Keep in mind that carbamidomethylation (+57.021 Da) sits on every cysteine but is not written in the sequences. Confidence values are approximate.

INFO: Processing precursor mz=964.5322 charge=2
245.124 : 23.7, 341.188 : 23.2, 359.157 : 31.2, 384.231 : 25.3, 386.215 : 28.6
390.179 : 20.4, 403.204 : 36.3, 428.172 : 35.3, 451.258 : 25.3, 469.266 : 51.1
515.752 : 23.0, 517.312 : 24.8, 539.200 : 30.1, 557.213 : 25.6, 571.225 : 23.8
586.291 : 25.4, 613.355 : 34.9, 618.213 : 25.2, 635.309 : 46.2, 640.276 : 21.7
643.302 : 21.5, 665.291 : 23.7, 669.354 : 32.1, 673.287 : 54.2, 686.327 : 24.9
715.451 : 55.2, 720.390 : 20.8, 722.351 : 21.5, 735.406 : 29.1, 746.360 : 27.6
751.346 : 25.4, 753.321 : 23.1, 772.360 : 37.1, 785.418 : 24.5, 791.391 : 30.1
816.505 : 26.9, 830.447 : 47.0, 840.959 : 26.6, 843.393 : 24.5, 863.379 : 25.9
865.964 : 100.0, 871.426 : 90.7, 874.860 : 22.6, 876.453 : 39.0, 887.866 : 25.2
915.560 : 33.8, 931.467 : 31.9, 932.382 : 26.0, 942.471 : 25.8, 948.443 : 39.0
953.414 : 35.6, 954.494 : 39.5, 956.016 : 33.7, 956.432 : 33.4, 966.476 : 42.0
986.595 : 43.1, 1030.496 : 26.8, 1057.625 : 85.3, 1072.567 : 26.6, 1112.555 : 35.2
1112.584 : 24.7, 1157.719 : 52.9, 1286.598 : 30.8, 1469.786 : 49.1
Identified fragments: b7 586.291; y6 715.451; y14-NH3^2 735.406; b8 772.360; y7 816.505; b9 871.426; y8 915.560; b10 942.471; precursor-NH3^2 956.016; y9 986.595; y10 1057.625; b12 1112.584; y14-NH3 1469.786
Candidate sequences:
* VVAN(+0.98)GSGWVAAVTSLNLLR - likely, 65%

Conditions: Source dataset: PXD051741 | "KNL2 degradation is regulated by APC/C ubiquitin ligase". The analysed material came from Arabidopsis thaliana. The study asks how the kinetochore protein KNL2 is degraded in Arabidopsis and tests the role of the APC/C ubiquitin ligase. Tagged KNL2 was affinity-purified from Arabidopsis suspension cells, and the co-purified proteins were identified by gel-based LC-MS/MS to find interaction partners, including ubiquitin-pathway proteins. The sample: extract: IgG bead affinity purification, in-gel tryptic digest. Protein cleavage by trypsin. Instrument | maXis.